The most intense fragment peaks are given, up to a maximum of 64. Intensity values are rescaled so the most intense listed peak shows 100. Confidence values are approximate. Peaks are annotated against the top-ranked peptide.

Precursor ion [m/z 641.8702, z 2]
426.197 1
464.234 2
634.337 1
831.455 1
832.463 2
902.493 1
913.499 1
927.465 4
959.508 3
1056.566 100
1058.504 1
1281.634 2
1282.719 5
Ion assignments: 831.455 -> y6, 902.493 -> y7, 959.508 -> y8, 1056.566 -> y9, 426.197 -> int. PGAAE
Assignment: IIPGAAEK(+86.04)IER
Probability: 0.35
Other contenders: something else, 0.65
Neutral mass: 1281.726 Da

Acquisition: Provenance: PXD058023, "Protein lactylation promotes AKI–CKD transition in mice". Sampled organism(s): Mus musculus. Sample details: material: kidney. Proteolysis: trypsin. MS used: timsTOF Pro. Charge deconvolution was applied to those fragments whose charge was readable.